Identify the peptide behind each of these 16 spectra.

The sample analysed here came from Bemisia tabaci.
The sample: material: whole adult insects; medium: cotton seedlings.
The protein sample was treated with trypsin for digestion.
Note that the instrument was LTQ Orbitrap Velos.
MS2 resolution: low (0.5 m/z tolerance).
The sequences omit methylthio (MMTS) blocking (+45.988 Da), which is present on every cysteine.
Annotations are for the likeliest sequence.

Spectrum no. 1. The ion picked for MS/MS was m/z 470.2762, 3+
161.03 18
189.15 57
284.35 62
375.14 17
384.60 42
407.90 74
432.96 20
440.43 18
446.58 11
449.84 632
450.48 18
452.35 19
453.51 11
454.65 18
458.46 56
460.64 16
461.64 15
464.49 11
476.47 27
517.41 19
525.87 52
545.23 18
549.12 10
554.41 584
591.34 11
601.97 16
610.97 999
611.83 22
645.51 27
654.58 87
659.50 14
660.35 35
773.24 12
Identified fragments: b2 = 189.15, b3-H2O = 284.35, y7++ = 384.60, y12+++ = 407.90, y8++ = 432.96, b5 = 458.46, y9++ = 476.47, y10++ = 525.87, y11++ = 554.41, y12++ = 610.97, y13-H2O++ = 645.51, y13++ = 654.58
Best match: TSLGVSPHLGLSLK [99%]
Calculated monoisotopic mass: 1407.8086 Da | Mass error: -1.3 ppm | Share of listed intensity explained: 68% | Bonds covered: 7 of 13 | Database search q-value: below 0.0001 | Order not shown by the fragments: H8-K14

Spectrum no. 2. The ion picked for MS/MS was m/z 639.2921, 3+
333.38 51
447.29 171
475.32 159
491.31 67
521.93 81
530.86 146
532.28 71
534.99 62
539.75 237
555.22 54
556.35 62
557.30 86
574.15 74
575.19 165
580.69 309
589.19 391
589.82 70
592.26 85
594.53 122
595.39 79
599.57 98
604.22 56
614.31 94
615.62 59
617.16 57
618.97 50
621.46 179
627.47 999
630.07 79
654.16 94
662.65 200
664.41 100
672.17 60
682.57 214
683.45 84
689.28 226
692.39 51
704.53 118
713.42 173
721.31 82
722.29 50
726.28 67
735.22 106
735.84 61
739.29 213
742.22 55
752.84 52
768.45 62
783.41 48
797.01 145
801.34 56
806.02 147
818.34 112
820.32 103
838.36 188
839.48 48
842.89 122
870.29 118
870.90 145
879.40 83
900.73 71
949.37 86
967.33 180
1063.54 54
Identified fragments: y4 = 447.29, y8++ or b9-H2O++ = 475.32, b5 = 491.31, y9-H2O++ = 530.86, y9++ = 539.75, b6-H2O = 574.15, y5 or b6-NH3 = 575.19, y10-H2O++ or y10-NH3++ = 580.69, y10++ = 589.19, b6 = 592.26, b11++ = 614.31, y6 = 689.28, y12++ = 713.42, b7-H2O = 721.31, b13-H2O++ = 726.28, b13++ = 735.22, b7 = 739.29, b14-H2O++ = 783.41, y14-H2O++ = 797.01, y7-NH3 = 801.34, y14++ = 806.02, y7 = 818.34, b8-H2O = 820.32, b8 = 838.36, b8 iso1 = 839.48, b15++ = 842.89, y15++ = 879.40, y8 = 949.37, b9 = 967.33
Best match: ASFGQTFVEMENQNTGR [99%]
Calculated monoisotopic mass: 1914.8530 Da | Mass error: +0.8 ppm | Share of listed intensity explained: 51% | Bonds covered: 11 of 16 | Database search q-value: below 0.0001 | Order not shown by the fragments: A1-S2, G4-Q5, N12-Q13, N14-T15, G16-R17

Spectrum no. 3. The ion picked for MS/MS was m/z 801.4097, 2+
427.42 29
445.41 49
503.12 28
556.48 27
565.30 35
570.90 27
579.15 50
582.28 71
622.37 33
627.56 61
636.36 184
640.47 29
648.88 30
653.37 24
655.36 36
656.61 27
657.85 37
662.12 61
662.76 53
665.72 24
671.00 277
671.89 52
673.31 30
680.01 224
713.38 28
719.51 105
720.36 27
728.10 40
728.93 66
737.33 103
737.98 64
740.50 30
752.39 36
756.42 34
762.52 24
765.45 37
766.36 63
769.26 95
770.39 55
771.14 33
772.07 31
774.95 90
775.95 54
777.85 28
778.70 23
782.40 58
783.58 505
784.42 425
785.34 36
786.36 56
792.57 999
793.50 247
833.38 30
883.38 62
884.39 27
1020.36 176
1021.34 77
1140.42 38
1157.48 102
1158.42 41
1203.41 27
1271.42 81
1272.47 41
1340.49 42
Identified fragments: y5 = 582.28, b5-H2O = 622.37, b10++ = 636.36, b5 = 640.47, b11++ = 680.01, y6 or b12-H2O++ = 719.51, b6-NH3 = 752.39, b6 = 769.26, b6 iso1 = 770.39, p-H2O++ = 792.57, y7 = 833.38, b7 = 883.38, b7 iso1 = 884.39, b8 = 1020.36, b8 iso1 = 1021.34, b9-NH3 = 1140.42, b9 = 1157.48, b9 iso1 = 1158.42, y10 = 1203.41, b10 = 1271.42, b10 iso1 = 1272.47, b11-H2O = 1340.49
Best match: RLELQENHHNSPK [99%]
Calculated monoisotopic mass: 1600.8070 Da | Mass error: -1.3 ppm | Share of listed intensity explained: 46% | Bonds covered: 8 of 12 | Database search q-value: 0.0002 | Order not shown by the fragments: R1-E3, L4-Q5, P12-K13

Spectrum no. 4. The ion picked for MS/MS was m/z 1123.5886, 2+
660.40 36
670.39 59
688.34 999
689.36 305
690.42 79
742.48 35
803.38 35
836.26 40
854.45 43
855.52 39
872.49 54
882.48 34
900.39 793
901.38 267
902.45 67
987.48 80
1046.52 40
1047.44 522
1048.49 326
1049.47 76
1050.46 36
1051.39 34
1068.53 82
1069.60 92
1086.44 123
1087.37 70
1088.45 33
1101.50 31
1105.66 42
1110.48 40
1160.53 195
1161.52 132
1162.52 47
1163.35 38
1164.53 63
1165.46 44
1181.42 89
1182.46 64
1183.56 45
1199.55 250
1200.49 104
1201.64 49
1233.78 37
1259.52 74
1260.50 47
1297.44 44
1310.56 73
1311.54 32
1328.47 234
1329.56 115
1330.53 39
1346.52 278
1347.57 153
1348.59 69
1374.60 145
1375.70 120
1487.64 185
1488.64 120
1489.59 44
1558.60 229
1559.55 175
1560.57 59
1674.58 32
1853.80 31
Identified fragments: y6-H2O = 670.39, y6 = 688.34, y6 iso1 = 689.36, y7 = 803.38, b9-H2O = 854.45, b9 = 872.49, y8 = 900.39, y8 iso1 = 901.38, b10 = 987.48, y9 = 1047.44, y9 iso1 = 1048.49, b11-H2O = 1068.53, b11 = 1086.44, b11 iso1 = 1087.37, y10 = 1160.53, y10 iso1 = 1161.52, b12-H2O = 1181.42, b12 = 1199.55, b12 iso1 = 1200.49, y11 = 1259.52, y11 iso1 = 1260.50, b13-H2O = 1328.47, b13 = 1346.52, b13 iso1 = 1347.57, y12 = 1374.60, y12 iso1 = 1375.70, y13 = 1487.64, y13 iso1 = 1488.64, b15 = 1558.60, b15 iso1 = 1559.55
Best match: AGSTQQSVLDVLFPDPPVTFK [99%]
Calculated monoisotopic mass: 2245.1630 Da | Mass error: -0.2 ppm | Share of listed intensity explained: 79% | Bonds covered: 8 of 20 | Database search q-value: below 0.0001 | Order not shown by the fragments: A1-V8, P16-K21

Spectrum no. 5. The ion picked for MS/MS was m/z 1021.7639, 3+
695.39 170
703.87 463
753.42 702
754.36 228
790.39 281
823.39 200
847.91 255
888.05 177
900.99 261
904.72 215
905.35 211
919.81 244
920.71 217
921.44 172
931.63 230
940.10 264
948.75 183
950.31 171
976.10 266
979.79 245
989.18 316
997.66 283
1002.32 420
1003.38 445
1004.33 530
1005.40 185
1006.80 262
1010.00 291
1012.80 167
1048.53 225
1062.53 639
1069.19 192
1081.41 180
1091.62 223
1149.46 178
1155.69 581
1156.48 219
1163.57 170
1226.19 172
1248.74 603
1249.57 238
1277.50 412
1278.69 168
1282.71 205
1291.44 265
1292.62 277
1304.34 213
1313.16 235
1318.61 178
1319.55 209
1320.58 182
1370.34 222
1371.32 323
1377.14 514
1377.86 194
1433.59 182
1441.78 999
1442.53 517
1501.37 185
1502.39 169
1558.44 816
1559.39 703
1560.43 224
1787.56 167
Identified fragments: b12++ = 703.87, b13++ = 753.42, b16++ = 904.72, y9 = 940.10, b17++ = 948.75, b19++ = 1062.53, y10 = 1069.19, b21++ = 1155.69, y22++ = 1226.19, b23++ = 1248.74, b11 = 1277.50, b11 iso1 = 1278.69, y23++ = 1282.71, y13 = 1370.34, b26++ = 1377.14, b27++ = 1441.78, y14 = 1501.37, y14 iso1 = 1502.39, y15 = 1558.44, y15 iso1 = 1559.39
Best match: EDLAALEKDYEEVGMDSVEGEGEGAEEY [99%]
Calculated monoisotopic mass: 3062.2710 Da | Mass error: -0.4 ppm | Share of listed intensity explained: 44% | Bonds covered: 15 of 27 | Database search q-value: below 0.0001 | Order not shown by the fragments: E1-A5, E7-E11, G20-E21, G22-E23, G24-E26

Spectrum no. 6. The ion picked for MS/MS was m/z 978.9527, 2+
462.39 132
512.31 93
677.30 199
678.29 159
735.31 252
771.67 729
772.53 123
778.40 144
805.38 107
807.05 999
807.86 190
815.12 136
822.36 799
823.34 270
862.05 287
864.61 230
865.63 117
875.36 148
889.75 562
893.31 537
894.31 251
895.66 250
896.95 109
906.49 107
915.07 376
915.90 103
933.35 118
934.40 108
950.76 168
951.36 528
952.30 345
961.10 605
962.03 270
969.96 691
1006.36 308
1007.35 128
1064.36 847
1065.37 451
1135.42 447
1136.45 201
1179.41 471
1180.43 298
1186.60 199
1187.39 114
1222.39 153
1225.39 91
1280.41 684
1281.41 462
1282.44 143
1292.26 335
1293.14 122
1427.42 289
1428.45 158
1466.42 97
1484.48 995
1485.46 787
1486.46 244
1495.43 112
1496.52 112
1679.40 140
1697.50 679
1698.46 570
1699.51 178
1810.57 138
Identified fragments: b6-H2O = 512.31, b7 = 677.30, y7 = 735.31, b8 = 778.40, y8-NH3 = 805.38, y15++ = 807.05, y8 = 822.36, y8 iso1 = 823.34, y16++ = 864.61, b9-H2O = 875.36, b9 = 893.31, b9 iso1 = 894.31, y17++ = 915.07, y9-H2O = 933.35, y9 = 951.36, y9 iso1 = 952.30, p-H2O++ = 969.96, b10 = 1006.36, b10 iso1 = 1007.35, y10 = 1064.36, y10 iso1 = 1065.37, b11 = 1135.42, b11 iso1 = 1136.45, y11 = 1179.41, y11 iso1 = 1180.43, b12 = 1222.39, y12 = 1280.41, y12 iso1 = 1281.41, y13 = 1427.42, y13 iso1 = 1428.45, y14 = 1484.48, y14 iso1 = 1485.46, b15 = 1495.43, b15 iso1 = 1496.52, b17 = 1697.50, b17 iso1 = 1698.46, b18 = 1810.57
Best match: GATDKGFTDIESGSESDLK [99%]
Calculated monoisotopic mass: 1955.8960 Da | Mass error: -2.6 ppm | Share of listed intensity explained: 71% | Bonds covered: 14 of 18 | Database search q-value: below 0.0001 | Order not shown by the fragments: G1-A2, G13-E15, S16-D17

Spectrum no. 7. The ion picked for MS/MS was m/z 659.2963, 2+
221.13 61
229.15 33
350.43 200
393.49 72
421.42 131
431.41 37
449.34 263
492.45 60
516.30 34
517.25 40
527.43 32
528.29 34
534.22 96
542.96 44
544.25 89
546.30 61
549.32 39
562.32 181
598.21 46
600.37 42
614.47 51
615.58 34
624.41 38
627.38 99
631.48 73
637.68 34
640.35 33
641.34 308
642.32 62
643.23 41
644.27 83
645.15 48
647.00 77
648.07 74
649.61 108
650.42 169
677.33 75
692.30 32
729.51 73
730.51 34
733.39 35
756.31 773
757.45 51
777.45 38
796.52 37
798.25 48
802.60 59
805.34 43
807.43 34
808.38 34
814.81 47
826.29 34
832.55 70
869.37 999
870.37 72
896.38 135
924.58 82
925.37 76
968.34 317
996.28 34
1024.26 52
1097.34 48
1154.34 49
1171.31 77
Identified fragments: b2 = 221.13, b4 = 449.34, y4 = 492.45, a5 = 534.22, b5-H2O = 544.25, y9++ = 549.32, b5 = 562.32, y5 = 641.34, y5 iso1 = 642.32, p-H2O++ = 650.42, b6 = 677.33, y6 = 756.31, y6 iso1 = 757.45, b7 = 826.29, y7 = 869.37, y7 iso1 = 870.37, b8 = 925.37, y8 = 968.34
Best match: YGEVIDCVVM[+15.9949]K [99%]
Calculated monoisotopic mass: 1316.5815 Da | Mass error: -2.6 ppm | Share of listed intensity explained: 58% | Bonds covered: 7 of 10 | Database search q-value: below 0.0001 | Order not shown by the fragments: Y1-G2, V9-K11

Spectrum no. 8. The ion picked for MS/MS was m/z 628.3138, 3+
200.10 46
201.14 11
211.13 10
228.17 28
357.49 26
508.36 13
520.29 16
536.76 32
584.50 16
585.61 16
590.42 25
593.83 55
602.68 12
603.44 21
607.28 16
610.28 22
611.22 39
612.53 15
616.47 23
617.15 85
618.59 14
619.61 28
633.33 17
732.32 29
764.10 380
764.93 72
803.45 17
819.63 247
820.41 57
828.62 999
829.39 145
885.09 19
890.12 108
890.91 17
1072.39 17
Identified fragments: a2 = 200.10, b2 = 228.17, y15+++ = 590.42, b11++ = 617.15, y13++ = 764.10, y14-H2O++ = 819.63, y14++ = 828.62
Best match: NIEPLFGTMDDFDKLK [90%]
Calculated monoisotopic mass: 1881.9183 Da | Mass error: +0.7 ppm | Share of listed intensity explained: 67% | Bonds covered: 4 of 15 | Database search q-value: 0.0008 | Order not shown by the fragments: P4-D11, F12-K16

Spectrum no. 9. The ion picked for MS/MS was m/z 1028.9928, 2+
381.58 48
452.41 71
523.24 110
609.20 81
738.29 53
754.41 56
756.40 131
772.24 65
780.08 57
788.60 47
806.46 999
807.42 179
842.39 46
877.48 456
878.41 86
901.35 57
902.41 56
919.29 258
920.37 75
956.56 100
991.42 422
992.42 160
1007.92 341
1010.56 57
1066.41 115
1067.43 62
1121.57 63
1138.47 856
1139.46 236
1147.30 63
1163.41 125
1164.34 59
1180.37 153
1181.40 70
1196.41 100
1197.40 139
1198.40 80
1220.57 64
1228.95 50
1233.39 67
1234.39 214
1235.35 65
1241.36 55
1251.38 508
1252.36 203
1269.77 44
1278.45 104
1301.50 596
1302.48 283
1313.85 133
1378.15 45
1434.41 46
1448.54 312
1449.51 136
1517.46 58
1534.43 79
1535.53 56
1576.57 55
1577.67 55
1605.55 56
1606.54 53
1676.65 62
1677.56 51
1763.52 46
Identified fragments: y5 = 523.24, b5 = 609.20, b6-H2O = 738.29, b6 = 756.40, y8 = 806.46, y8 iso1 = 807.42, y9 = 877.48, y9 iso1 = 878.41, b7-H2O = 901.35, b7 = 919.29, b7 iso1 = 920.37, y10 = 991.42, y10 iso1 = 992.42, b8 = 1066.41, b8 iso1 = 1067.43, y11-NH3 = 1121.57, y11 = 1138.47, y11 iso1 = 1139.46, b9-NH3 = 1163.41, b9-NH3 iso1 = 1164.34, b9 = 1180.37, b9 iso1 = 1181.40, b10-H2O = 1233.39, b10-NH3 = 1234.39, b10-NH3 iso1 = 1235.35, b10 = 1251.38, b10 iso1 = 1252.36, y12 = 1301.50, y12 iso1 = 1302.48, y13 = 1448.54, y13 iso1 = 1449.51, b13-NH3 = 1517.46, b13 = 1534.43, b13 iso1 = 1535.53, y14 = 1576.57, b14 = 1605.55, b14 iso1 = 1606.54, b15 = 1676.65, b15 iso1 = 1677.56, b16 = 1763.52
Best match: FDFAQFYFNAPSVAASFK [99%]
Calculated monoisotopic mass: 2055.9731 Da | Mass error: -1.0 ppm | Share of listed intensity explained: 80% | Bonds covered: 11 of 17 | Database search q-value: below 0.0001 | Order not shown by the fragments: F1-A4, P11-V13, F17-K18

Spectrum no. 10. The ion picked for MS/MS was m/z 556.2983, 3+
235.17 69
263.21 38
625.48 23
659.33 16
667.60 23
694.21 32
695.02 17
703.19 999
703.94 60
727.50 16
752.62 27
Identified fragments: a2 = 235.17, b2 = 263.21, y6 = 659.33, y12++ = 667.60, y13++ = 703.19
Best match: YVADKINGFNAVVEK [90%]
Calculated monoisotopic mass: 1665.8726 Da | Mass error: +0.3 ppm | Share of listed intensity explained: 87% | Bonds covered: 3 of 14 | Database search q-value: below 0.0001 | Order not shown by the fragments: Y1-V2, D4-F9, N10-K15

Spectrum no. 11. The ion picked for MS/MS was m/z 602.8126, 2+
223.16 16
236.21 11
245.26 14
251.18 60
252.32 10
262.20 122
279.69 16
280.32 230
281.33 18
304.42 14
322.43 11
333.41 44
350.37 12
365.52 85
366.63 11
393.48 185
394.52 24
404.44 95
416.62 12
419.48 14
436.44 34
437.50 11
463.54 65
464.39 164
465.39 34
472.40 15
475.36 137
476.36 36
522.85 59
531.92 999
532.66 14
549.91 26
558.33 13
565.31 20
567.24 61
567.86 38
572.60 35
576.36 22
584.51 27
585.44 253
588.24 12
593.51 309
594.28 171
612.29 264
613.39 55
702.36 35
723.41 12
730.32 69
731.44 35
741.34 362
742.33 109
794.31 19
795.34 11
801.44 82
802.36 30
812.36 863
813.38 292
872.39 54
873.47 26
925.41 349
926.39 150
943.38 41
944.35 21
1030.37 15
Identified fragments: y2 or b3-H2O = 262.20, b3 = 280.32, y3 = 333.41, b4 = 393.48, b4 iso1 = 394.52, y4 = 404.44, a5 = 436.44, b5 = 464.39, b5 iso1 = 465.39, y5 = 475.36, y5 iso1 = 476.36, y10++ = 531.92, a6 = 565.31, y11++ = 567.24, y6 = 612.29, y6 iso1 = 613.39, a7 = 702.36, b7 = 730.32, b7 iso1 = 731.44, y7 = 741.34, y7 iso1 = 742.33, b8 = 801.44, b8 iso1 = 802.36, y8 = 812.36, y8 iso1 = 813.38, b9 = 872.39, b9 iso1 = 873.47, y9 = 925.41, y9 iso1 = 926.39, b10 = 943.38, b10 iso1 = 944.35
Best match: AAHLAEHAAASR [99%]
Calculated monoisotopic mass: 1203.6109 Da | Mass error: -0.2 ppm | Share of listed intensity explained: 78% | Bonds covered: 10 of 11 | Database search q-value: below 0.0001 | Order not shown by the fragments: S11-R12

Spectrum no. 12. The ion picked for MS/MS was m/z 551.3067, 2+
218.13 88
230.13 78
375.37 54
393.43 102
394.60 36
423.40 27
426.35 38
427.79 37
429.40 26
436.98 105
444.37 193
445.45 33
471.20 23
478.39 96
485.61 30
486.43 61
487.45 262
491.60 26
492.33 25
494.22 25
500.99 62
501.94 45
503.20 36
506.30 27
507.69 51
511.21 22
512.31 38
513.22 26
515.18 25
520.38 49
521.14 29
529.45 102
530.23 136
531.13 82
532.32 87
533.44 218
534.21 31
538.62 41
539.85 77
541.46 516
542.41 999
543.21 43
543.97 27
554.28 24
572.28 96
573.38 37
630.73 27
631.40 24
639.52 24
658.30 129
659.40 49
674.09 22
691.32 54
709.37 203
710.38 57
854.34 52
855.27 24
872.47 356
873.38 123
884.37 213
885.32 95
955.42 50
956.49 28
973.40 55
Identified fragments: y2 = 218.13, b2 = 230.13, y7++ = 436.98, y4 = 444.37, y4 iso1 = 445.45, b8++ = 478.39, b4-H2O = 512.31, b4 = 530.23, p-H2O++ = 542.41, y5-H2O = 554.28, y5 = 572.28, y5 iso1 = 573.38, b5 = 658.30, b5 iso1 = 659.40, y6-H2O = 691.32, y6 = 709.37, y6 iso1 = 710.38, y7-H2O = 854.34, y7-H2O iso1 = 855.27, y7 = 872.47, y7 iso1 = 873.38, b7 = 884.37, b7 iso1 = 885.32, b8 = 955.42, b8 iso1 = 956.49
Best match: TKYHKPEAK [99%]
Calculated monoisotopic mass: 1100.5978 Da | Mass error: +0.9 ppm | Share of listed intensity explained: 57% | Bonds covered: 6 of 8 | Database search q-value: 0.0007 | Order not shown by the fragments: T1-K2, P6-E7

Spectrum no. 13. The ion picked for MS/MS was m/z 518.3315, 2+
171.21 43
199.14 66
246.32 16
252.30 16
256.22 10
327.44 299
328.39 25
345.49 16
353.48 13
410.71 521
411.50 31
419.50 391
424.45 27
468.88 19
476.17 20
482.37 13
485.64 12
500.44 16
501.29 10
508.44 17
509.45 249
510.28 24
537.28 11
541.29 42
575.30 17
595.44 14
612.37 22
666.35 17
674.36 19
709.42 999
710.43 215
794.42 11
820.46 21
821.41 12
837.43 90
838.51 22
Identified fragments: a2 = 171.21, b2 = 199.14, b3 or y3-H2O = 327.44, y8++ = 419.50, b4 = 424.45, p-H2O++ = 509.45, y5 = 541.29, y6 = 612.37, y7 = 709.42, y7 iso1 = 710.43, y8-NH3 = 820.46, y8-NH3 iso1 = 821.41, y8 = 837.43, y8 iso1 = 838.51
Best match: VVQPAPVVVK [99%]
Calculated monoisotopic mass: 1034.6488 Da | Mass error: -0.4 ppm | Share of listed intensity explained: 74% | Bonds covered: 4 of 9 | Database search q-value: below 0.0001 | Order not shown by the fragments: P6-K10

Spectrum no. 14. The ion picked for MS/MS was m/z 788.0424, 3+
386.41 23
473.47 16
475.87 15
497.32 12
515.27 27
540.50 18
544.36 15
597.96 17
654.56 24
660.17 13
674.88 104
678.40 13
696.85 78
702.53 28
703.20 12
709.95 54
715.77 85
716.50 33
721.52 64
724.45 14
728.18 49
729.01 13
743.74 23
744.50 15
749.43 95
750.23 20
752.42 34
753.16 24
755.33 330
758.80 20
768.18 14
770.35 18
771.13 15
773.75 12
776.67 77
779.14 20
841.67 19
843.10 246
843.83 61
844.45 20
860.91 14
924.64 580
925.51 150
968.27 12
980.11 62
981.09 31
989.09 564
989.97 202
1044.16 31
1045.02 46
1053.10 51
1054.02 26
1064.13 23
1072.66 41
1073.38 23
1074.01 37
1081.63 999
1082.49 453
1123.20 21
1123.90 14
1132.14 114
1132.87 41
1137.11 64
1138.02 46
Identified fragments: b5 = 515.27, y18-H2O+++ or y18-NH3+++ = 715.77, y19-H2O+++ or y19-NH3+++ = 749.43, y19+++ = 755.33, y14++ = 843.10, y15++ = 924.64, y16++ = 989.09, y17++ = 1053.10, y18++ = 1081.63, y19++ = 1132.14
Best match: VTGQEYDDFIDEFMQAAVKR [99%]
Calculated monoisotopic mass: 2361.0947 Da | Mass error: +4.5 ppm | Share of listed intensity explained: 57% | Bonds covered: 6 of 19 | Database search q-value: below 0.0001 | Order not shown by the fragments: D7-R20

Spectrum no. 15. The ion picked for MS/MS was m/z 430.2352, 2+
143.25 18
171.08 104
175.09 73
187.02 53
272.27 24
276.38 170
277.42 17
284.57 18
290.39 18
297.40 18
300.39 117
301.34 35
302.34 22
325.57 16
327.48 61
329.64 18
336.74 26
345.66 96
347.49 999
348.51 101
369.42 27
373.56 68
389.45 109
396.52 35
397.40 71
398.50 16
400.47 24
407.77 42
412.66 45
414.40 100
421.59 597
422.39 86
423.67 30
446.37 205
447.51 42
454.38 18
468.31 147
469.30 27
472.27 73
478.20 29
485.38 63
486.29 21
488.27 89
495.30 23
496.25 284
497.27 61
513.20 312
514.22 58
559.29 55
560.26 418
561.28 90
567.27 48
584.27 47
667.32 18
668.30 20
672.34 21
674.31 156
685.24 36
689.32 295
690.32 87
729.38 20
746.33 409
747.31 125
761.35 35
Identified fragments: b2 = 171.08, y1 = 175.09, y6++ = 345.66, p-H2O++ = 421.59, y4 = 446.37, y4 iso1 = 447.51, b5-H2O = 495.30, b5-NH3 = 496.25, b5-NH3 iso1 = 497.27, b5 = 513.20, b5 iso1 = 514.22, y5 = 560.26, y5 iso1 = 561.28, b6-NH3 = 567.27, b6 = 584.27, b7-H2O = 667.32, b7-NH3 = 668.30, y6-NH3 = 672.34, b7 = 685.24, y6 = 689.32, y6 iso1 = 690.32, y7 = 746.33, y7 iso1 = 747.31
Best match: LGENVATR [99%]
Calculated monoisotopic mass: 858.4559 Da | Mass error: -0.1 ppm | Share of listed intensity explained: 53% | Bonds covered: 7 of 7 | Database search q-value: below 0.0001 | Order not shown by the fragments: none

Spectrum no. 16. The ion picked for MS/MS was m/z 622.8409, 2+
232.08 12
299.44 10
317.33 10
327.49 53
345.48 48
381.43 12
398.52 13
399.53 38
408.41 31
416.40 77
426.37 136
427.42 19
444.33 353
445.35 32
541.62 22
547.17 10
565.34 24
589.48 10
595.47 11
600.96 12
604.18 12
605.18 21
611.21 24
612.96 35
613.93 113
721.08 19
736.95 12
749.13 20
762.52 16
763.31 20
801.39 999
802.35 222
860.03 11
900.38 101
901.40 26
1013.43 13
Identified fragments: a5 = 416.40, b5-H2O = 426.37, b5-H2O iso1 = 427.42, b5 = 444.33, b5 iso1 = 445.35, p-H2O++ = 613.93, y7 = 801.39, y7 iso1 = 802.35, y8 = 900.38, y8 iso1 = 901.40
Best match: SGSLVPDDLTLK [90%]
Calculated monoisotopic mass: 1243.6660 Da | Mass error: +1.0 ppm | Share of listed intensity explained: 80% | Bonds covered: 2 of 11 | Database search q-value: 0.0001 | Order not shown by the fragments: S1-L4, P6-K12